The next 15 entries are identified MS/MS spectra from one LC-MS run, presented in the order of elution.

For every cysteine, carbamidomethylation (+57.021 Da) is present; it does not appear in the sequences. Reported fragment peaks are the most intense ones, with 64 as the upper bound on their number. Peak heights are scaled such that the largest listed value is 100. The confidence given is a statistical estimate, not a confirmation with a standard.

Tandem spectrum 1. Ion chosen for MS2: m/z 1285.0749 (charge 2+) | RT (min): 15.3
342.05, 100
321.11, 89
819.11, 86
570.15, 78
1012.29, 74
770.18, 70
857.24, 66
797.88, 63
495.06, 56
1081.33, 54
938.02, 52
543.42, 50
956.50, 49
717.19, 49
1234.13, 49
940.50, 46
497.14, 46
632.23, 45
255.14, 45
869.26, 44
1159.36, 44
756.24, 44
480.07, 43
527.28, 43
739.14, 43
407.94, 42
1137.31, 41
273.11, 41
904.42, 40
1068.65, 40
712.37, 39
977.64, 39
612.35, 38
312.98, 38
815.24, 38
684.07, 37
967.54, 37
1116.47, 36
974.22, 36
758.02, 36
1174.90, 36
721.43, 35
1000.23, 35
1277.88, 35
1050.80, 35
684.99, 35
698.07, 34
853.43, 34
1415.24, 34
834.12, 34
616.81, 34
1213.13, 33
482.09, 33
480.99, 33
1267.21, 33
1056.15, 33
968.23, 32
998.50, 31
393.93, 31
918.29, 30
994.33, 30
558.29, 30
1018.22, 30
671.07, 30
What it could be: {"NASSWSSLASANSPQSHTSSSSSSSK": "90%"}
Ion assignments: 342.05 -> b4-H2O, 321.11 -> y3, 857.24 -> y9, 495.06 -> y5, 1081.33 -> y11, 1159.36 -> b12-NH3, 756.24 -> y8, 407.94 -> y4, 273.11 -> b3, 904.42 -> b9, 815.24 -> b8-H2O, 994.33 -> y10

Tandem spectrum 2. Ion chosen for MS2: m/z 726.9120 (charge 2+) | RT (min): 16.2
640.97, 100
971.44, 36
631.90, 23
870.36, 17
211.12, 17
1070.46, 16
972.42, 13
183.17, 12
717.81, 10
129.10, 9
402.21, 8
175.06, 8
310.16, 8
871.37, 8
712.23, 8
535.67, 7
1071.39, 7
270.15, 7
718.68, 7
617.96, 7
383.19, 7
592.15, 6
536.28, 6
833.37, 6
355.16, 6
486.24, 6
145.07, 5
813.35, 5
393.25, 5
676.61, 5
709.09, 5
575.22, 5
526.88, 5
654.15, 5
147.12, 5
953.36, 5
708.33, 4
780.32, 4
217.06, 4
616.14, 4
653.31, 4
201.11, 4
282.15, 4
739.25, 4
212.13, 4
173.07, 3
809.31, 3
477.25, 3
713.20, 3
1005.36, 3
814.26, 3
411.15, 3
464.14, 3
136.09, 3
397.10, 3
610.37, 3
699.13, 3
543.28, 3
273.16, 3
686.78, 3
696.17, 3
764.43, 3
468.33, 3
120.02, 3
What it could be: {"TAPLVTGTHTSLVR": "99%"}
Ion assignments: 640.97 -> y12^2, 971.44 -> y9, 631.90 -> y12-H2O^2, 870.36 -> y8, 1070.46 -> y10, 972.42 -> y9 iso1, 717.81 -> precursor-H2O^2, 175.06 -> y1, 871.37 -> y8 iso1, 1071.39 -> y10 iso1, 270.15 -> b3, 383.19 -> b4, 355.16 -> a4, 486.24 -> y9^2, 145.07 -> a2, 813.35 -> y7, 575.22 -> y5, 953.36 -> y9-H2O, 173.07 -> b2, 814.26 -> y7 iso1, 464.14 -> b5-H2O

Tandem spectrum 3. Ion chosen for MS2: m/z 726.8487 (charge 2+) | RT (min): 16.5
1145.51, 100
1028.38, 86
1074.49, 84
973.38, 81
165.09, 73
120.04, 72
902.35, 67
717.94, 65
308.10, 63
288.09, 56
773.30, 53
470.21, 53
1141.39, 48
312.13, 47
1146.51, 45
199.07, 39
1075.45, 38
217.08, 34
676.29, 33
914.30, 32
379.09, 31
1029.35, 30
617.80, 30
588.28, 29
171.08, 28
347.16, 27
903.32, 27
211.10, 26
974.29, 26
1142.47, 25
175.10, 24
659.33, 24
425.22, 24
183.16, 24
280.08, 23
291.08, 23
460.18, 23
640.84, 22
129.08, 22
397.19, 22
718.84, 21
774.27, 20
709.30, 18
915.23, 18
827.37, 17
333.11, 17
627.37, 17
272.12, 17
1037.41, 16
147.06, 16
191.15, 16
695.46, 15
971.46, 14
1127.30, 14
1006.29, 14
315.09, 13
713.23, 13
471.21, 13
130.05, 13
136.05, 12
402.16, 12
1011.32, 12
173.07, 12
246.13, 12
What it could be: {"FCATAENAQLTAR": "99%"}
Ion assignments: 1145.51 -> y11, 1074.49 -> y10, 973.38 -> y9, 902.35 -> y8, 717.94 -> precursor-H2O^2, 308.10 -> b2, 773.30 -> y7, 1146.51 -> y11 iso1, 1075.45 -> y10 iso1, 379.09 -> b3, 588.28 -> y5, 347.16 -> y3, 903.32 -> y8 iso1, 974.29 -> y9 iso1, 175.10 -> y1, 659.33 -> y6, 280.08 -> a2, 460.18 -> y4, 774.27 -> y7 iso1, 246.13 -> y2

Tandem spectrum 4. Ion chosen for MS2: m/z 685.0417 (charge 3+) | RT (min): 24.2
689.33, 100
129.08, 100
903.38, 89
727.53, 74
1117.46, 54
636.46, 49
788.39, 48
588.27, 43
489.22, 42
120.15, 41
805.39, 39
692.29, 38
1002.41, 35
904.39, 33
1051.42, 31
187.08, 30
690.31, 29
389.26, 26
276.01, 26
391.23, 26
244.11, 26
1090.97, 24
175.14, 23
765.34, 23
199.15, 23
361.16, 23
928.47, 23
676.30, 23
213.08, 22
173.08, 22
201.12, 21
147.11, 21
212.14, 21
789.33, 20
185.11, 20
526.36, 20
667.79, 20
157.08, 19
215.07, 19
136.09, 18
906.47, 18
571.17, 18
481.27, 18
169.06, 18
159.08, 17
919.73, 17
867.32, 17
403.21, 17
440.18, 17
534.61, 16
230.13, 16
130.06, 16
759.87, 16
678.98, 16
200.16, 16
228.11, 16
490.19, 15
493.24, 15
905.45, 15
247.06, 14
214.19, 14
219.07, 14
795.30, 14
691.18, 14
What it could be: {"LAKPAPNLMDVDVTVQSVR": "99%"}
Ion assignments: 689.33 -> y6, 903.38 -> y8, 1117.46 -> y10, 788.39 -> y7, 588.27 -> y5, 489.22 -> y4, 805.39 -> b8, 692.29 -> b7, 1002.41 -> y9, 904.39 -> y8 iso1, 1051.42 -> b10, 690.31 -> y6 iso1, 175.14 -> y1, 361.16 -> y3, 789.33 -> y7 iso1, 185.11 -> b2, 526.36 -> b10^2, 157.08 -> a2 or b3^2, 481.27 -> b5, 403.21 -> b8^2, 678.98 -> precursor-H2O^3, 490.19 -> y4 iso1

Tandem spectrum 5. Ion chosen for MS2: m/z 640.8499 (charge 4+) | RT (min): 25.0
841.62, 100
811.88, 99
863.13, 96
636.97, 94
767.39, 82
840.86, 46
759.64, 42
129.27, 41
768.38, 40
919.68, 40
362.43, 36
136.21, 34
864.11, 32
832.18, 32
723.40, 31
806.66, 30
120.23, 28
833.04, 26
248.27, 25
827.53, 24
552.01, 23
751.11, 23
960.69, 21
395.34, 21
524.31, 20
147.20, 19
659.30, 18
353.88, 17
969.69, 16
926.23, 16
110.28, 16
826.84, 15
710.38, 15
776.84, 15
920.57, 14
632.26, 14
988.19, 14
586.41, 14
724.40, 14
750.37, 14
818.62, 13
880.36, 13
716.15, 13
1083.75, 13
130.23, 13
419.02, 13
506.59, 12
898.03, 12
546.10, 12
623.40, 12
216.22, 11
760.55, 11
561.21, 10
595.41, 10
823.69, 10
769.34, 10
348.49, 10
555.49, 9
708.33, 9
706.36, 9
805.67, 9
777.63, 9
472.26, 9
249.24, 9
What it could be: {"KSQLEHILLRPDSYIGSVEFTK": "99%"}
Ion assignments: 811.88 -> y21^3, 863.13 -> y15^2, 767.39 -> y7, 840.86 -> b14^2, 759.64 -> b13^2, 768.38 -> y7 iso1, 919.68 -> y16^2, 362.43 -> b6^2, 136.21 -> immonium Y, 832.18 -> b14-H2O^2, 723.40 -> b6, 806.66 -> y14^2, 120.23 -> immonium F, 248.27 -> y2, 960.69 -> b17-H2O^2, 395.34 -> y3, 524.31 -> y4, 147.20 -> y1, 969.69 -> b17^2, 926.23 -> b16^2, 710.38 -> y6, 988.19 -> y17^2, 586.41 -> b5, 724.40 -> b6 iso1, 880.36 -> y8, 716.15 -> b12^2, 1083.75 -> b19^2, 419.02 -> b7^2, 623.40 -> y5, 216.22 -> b2, 706.36 -> b6-NH3

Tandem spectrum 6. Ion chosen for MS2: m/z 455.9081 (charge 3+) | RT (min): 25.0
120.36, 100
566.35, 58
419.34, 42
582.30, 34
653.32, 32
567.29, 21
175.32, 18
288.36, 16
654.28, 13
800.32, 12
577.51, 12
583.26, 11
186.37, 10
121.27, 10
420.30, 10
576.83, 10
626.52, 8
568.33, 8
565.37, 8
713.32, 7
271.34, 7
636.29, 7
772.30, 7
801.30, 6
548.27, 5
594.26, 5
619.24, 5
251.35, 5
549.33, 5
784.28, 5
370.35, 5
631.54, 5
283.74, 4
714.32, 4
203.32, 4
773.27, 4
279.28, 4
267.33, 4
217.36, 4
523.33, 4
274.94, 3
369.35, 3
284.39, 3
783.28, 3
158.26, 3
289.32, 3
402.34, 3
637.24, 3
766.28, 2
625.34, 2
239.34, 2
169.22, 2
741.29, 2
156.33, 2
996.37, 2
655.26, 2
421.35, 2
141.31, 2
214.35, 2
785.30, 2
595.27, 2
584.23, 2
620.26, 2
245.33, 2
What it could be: {"NVRPDAFFMLR": "99%"}
Ion assignments: 120.36 -> immonium F, 566.35 -> y4, 419.34 -> y3, 582.30 -> b5, 653.32 -> b6, 567.29 -> y4 iso1, 175.32 -> y1, 288.36 -> y2, 654.28 -> b6 iso1, 800.32 -> b7, 583.26 -> b5 iso1, 420.30 -> y3 iso1, 576.83 -> y9^2, 626.52 -> y10^2, 713.32 -> y5, 801.30 -> b7 iso1, 370.35 -> b3, 714.32 -> y5 iso1, 996.37 -> y8

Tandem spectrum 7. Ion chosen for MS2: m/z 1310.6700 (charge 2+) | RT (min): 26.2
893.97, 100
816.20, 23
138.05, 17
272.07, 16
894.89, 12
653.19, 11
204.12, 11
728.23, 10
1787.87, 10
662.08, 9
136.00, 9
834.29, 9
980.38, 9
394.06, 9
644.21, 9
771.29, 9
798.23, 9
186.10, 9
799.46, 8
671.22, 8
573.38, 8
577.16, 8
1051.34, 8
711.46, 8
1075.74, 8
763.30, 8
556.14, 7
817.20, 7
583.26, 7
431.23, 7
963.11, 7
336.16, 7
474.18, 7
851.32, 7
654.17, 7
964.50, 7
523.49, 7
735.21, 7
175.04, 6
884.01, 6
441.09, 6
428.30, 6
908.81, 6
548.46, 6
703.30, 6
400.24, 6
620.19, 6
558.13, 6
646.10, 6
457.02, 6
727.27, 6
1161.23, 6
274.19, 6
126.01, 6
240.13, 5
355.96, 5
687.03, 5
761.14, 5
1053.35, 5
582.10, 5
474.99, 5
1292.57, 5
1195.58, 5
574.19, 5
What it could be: {"QLYSVATAPPGTAVAAASGGSSGAYIPR": "90%"}
Ion assignments: 893.97 -> y20^2, 816.20 -> b8-H2O, 272.07 -> y2, 662.08 -> b6, 136.00 -> immonium Y, 834.29 -> b8, 980.38 -> y22^2, 644.21 -> b6-H2O, 573.38 -> b5-H2O, 1051.34 -> y11, 474.18 -> b4-H2O, 964.50 -> y10, 735.21 -> a7, 175.04 -> y1

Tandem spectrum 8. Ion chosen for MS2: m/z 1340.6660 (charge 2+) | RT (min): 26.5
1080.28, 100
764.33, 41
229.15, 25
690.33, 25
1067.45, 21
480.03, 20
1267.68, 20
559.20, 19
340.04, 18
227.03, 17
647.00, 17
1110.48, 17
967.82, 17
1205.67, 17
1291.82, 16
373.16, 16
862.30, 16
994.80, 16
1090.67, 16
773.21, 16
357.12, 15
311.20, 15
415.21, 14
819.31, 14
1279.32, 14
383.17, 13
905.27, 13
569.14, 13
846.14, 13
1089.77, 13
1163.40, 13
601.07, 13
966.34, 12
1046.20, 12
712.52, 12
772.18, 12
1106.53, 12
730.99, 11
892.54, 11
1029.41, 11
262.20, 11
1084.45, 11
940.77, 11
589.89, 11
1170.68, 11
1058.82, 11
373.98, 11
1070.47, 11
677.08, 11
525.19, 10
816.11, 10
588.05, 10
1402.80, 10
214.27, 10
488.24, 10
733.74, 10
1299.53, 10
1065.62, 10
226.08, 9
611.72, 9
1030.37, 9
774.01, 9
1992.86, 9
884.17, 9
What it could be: {"VQEVYAQSVQEQNATLQYIDPTR": "90%"}
Ion assignments: 764.33 -> y6, 690.33 -> b6, 340.04 -> b3-NH3, 373.16 -> y3, 357.12 -> b3, 905.27 -> b8, 1106.53 -> y9, 892.54 -> y7, 488.24 -> y4

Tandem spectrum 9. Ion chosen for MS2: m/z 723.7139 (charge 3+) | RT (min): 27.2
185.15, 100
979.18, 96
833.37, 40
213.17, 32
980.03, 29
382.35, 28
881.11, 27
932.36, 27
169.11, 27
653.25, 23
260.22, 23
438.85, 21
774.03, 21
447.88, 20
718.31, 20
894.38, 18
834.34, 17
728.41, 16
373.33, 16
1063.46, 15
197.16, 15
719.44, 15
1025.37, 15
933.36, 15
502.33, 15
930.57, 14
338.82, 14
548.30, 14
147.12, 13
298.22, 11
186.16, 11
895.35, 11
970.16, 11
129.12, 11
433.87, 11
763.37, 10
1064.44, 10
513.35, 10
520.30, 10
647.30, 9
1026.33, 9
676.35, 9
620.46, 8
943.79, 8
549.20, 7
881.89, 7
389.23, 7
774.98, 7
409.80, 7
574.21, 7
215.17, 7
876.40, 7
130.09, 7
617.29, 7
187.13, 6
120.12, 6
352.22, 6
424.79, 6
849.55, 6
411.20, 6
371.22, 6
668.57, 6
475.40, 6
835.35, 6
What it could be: {"VIPVTLHQSMMVDTDLEIK": "99%"}
Ion assignments: 185.15 -> a2, 979.18 -> y17^2, 833.37 -> y7, 213.17 -> b2, 881.11 -> y15^2, 932.36 -> y8, 653.25 -> y17^3, 260.22 -> y2, 774.03 -> y13^2, 718.31 -> y6, 1063.46 -> y9, 933.36 -> y8 iso1, 502.33 -> y4, 930.57 -> y16^2, 147.12 -> y1, 970.16 -> y17-H2O^2, 129.12 -> y1-H2O, 1064.44 -> y9 iso1, 389.23 -> y3, 617.29 -> y5, 371.22 -> y3-H2O

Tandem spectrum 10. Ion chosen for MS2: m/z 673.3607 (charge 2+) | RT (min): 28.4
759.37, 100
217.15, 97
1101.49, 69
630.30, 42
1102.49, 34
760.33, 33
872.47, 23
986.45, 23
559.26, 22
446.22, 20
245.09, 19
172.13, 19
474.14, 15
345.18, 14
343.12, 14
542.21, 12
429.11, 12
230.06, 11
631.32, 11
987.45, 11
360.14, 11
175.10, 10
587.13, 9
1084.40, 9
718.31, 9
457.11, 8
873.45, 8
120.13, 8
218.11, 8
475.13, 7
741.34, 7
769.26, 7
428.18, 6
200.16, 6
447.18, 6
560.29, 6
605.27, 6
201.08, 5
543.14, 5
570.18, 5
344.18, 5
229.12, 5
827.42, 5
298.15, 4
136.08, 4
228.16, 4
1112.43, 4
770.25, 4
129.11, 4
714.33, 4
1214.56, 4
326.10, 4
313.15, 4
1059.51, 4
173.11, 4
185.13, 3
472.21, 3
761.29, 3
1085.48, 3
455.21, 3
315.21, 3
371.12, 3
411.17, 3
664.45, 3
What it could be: {"MIDNIEALTGLR": "99%"}
Ion assignments: 759.37 -> y7, 217.15 -> a2, 1101.49 -> y10, 630.30 -> y6, 1102.49 -> y10 iso1, 760.33 -> y7 iso1, 872.47 -> y8, 986.45 -> y9, 559.26 -> y5, 446.22 -> y4, 245.09 -> b2, 474.14 -> b4, 345.18 -> y3, 343.12 -> b3-NH3, 542.21 -> y5-NH3 or y10-H2O^2, 429.11 -> y4-NH3, 631.32 -> y6 iso1, 987.45 -> y9 iso1, 360.14 -> b3, 175.10 -> y1, 587.13 -> b5, 457.11 -> b4-NH3, 873.45 -> y8 iso1, 741.34 -> y7-H2O, 769.26 -> b7-H2O, 428.18 -> y4-H2O, 447.18 -> y4 iso1, 560.29 -> y5 iso1, 570.18 -> b5-NH3, 1214.56 -> y11, 664.45 -> precursor-H2O^2

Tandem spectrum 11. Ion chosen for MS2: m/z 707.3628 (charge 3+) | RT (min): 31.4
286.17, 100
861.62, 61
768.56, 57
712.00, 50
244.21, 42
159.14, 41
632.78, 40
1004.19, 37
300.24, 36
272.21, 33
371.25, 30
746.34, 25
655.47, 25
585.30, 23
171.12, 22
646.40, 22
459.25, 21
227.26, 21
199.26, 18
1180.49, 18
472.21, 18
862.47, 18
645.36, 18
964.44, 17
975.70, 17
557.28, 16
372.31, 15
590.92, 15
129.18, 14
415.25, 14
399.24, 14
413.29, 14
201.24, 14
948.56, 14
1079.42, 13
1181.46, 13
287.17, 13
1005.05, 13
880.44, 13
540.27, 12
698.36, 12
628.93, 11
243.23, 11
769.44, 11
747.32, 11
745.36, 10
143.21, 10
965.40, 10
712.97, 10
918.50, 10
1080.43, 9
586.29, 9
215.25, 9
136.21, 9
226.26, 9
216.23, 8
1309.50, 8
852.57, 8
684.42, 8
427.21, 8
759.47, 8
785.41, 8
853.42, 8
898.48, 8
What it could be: {"LGDLWLLETDSMTWSKPK": "99%"}
Ion assignments: 286.17 -> b3, 861.62 -> y14^2, 768.56 -> y13^2, 712.00 -> y12^2, 244.21 -> y2, 159.14 -> immonium W, 1004.19 -> y17^2, 371.25 -> a4, 746.34 -> y6, 655.47 -> y11^2, 585.30 -> b5, 171.12 -> b2, 646.40 -> y11-H2O^2, 459.25 -> y4, 1180.49 -> y10, 645.36 -> y5, 964.44 -> y8, 975.70 -> y16^2, 557.28 -> a5, 590.92 -> y10^2, 129.18 -> y1-H2O, 399.24 -> b4, 1079.42 -> y9, 1181.46 -> y10 iso1, 540.27 -> y9^2, 698.36 -> b6, 747.32 -> y6 iso1, 965.40 -> y8 iso1, 1080.43 -> y9 iso1, 586.29 -> b5 iso1, 1309.50 -> y11, 852.57 -> y14-H2O^2, 759.47 -> y13-H2O^2

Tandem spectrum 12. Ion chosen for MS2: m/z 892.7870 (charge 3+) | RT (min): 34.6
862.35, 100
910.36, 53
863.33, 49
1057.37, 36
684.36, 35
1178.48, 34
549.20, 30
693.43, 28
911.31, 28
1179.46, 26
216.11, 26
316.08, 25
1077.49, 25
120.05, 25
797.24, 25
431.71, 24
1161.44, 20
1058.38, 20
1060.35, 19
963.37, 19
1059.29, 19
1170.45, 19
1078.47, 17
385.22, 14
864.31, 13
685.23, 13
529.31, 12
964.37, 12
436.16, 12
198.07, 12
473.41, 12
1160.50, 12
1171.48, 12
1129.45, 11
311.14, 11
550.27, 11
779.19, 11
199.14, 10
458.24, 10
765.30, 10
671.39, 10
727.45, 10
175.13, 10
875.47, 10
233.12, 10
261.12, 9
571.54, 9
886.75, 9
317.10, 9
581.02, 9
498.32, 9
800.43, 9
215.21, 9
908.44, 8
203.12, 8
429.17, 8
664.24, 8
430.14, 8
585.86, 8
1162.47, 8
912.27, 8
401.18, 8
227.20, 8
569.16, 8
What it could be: {"DLACHSLIFINTLTNTPTDLNFR": "99%"}
Ion assignments: 862.35 -> y7, 910.36 -> b8, 863.33 -> y7 iso1, 1057.37 -> b9, 684.36 -> b12-H2O^2 or b6, 1178.48 -> y10, 549.20 -> y4, 693.43 -> b12^2, 911.31 -> b8 iso1, 1179.46 -> y10 iso1, 1077.49 -> y9, 120.05 -> immonium F, 797.24 -> b7, 431.71 -> y7^2, 1161.44 -> y10-NH3, 1058.38 -> b9 iso1, 963.37 -> y8, 1170.45 -> b10, 1078.47 -> y9 iso1, 529.31 -> b9^2, 964.37 -> y8 iso1, 436.16 -> y3, 1160.50 -> y10-H2O, 1171.48 -> b10 iso1, 550.27 -> y4 iso1, 779.19 -> b7-H2O, 765.30 -> y6, 175.13 -> y1, 886.75 -> precursor-H2O^3, 800.43 -> b14^2, 664.24 -> y5, 585.86 -> b10^2, 1162.47 -> y10-NH3 iso1, 569.16 -> a5

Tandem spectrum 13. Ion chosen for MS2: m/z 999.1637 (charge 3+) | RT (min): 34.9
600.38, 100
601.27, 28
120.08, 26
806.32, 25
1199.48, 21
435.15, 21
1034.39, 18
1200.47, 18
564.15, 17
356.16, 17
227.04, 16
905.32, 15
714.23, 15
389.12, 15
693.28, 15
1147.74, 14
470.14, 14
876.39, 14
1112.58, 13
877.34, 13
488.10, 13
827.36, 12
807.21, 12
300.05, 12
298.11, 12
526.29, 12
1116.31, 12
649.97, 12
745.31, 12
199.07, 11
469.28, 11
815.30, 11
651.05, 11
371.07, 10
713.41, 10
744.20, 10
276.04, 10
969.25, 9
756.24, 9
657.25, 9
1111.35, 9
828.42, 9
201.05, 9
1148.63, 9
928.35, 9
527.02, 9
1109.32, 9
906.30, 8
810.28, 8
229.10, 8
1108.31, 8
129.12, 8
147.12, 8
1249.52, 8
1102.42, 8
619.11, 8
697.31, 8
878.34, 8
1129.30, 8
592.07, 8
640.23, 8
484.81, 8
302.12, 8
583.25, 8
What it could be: {"ILNNAMVAPEEIFQPEPPEPEENLFK": "90%"}
Ion assignments: 600.38 -> y10^2, 120.08 -> immonium F, 1199.48 -> y10, 1200.47 -> y10 iso1, 227.04 -> b2, 389.12 -> y3-H2O, 876.39 -> y7, 827.36 -> b8, 526.29 -> b5, 199.07 -> a2, 276.04 -> y2-H2O, 756.24 -> b7, 657.25 -> b6, 1109.32 -> b20^2, 810.28 -> b8-NH3, 147.12 -> y1, 1102.42 -> y9, 592.07 -> b11^2, 640.23 -> b6-NH3

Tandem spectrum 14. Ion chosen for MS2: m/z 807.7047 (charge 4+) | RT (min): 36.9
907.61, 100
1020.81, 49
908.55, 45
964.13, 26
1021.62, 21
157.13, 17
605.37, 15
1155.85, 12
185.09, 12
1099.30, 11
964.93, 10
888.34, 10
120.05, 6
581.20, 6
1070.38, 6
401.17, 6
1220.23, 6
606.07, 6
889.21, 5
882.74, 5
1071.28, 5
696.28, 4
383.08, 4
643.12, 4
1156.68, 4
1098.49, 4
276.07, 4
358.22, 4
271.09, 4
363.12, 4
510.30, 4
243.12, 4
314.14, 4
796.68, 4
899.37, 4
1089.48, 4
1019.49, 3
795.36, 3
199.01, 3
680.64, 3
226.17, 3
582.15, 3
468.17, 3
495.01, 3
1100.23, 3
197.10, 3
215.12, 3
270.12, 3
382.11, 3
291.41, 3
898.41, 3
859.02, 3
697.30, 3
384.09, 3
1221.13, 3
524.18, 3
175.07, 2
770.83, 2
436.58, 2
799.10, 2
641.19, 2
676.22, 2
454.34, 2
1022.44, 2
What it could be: {"AIESFQLENGVLLPSLRPMLPLLDLHGVR": "99%"}
Ion assignments: 907.61 -> y16^2, 1020.81 -> y18^2, 964.13 -> y17^2, 157.13 -> a2 or y1-H2O, 605.37 -> y16^3, 1155.85 -> y21^2, 185.09 -> b2, 888.34 -> y24-H2O^3, 120.05 -> immonium F, 581.20 -> y5, 1070.38 -> y19^2, 401.17 -> b4, 1220.23 -> y22^2, 696.28 -> y6, 383.08 -> b4-H2O, 1089.48 -> b10, 1019.49 -> y9, 582.15 -> y5 iso1, 468.17 -> y4, 859.02 -> y15^2, 175.07 -> y1, 676.22 -> b6

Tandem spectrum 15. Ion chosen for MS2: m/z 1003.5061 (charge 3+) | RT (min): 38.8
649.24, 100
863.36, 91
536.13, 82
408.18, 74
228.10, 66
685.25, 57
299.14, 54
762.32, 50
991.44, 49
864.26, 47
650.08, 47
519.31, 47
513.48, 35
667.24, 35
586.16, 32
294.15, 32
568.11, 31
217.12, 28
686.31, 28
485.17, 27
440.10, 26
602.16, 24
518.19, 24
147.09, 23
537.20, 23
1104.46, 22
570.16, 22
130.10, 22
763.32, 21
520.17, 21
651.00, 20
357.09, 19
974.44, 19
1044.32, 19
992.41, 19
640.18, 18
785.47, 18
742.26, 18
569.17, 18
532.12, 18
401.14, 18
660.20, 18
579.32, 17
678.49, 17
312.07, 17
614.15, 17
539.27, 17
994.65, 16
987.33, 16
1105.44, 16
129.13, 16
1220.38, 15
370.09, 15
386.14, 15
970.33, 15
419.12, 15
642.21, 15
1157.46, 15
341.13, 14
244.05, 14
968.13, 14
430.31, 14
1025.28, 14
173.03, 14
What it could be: {"VQAADTVGGSTGLESLTDSDLQTLLQNFK": "99%"}
Ion assignments: 649.24 -> y5, 863.36 -> y7, 536.13 -> y4, 408.18 -> y3, 228.10 -> b2, 685.25 -> b7, 299.14 -> b3, 762.32 -> y6, 991.44 -> y8, 864.26 -> y7 iso1, 650.08 -> y5 iso1, 667.24 -> b7-H2O, 586.16 -> b6, 294.15 -> y2, 686.31 -> b7 iso1, 485.17 -> b5, 518.19 -> y4-H2O, 147.09 -> y1, 537.20 -> y4 iso1, 1104.46 -> y9, 763.32 -> y6 iso1, 1044.32 -> b12, 992.41 -> y8 iso1, 785.47 -> b17-H2O^2, 742.26 -> b8, 987.33 -> b11, 370.09 -> b4, 970.33 -> b11-NH3, 1157.46 -> b13

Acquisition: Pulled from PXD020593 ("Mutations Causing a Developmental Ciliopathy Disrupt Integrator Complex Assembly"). Species listed for the study: Drosophila melanogaster and Homo sapiens. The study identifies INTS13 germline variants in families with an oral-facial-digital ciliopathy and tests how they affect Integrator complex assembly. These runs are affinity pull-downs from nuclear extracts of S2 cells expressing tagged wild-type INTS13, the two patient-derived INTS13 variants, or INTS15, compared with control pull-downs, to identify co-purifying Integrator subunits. Experimental condition: strain: S2. Protease for the digest: trypsin. What were the spectra measured on? Orbitrap Fusion. MS2 resolution: low (0.5 m/z tolerance).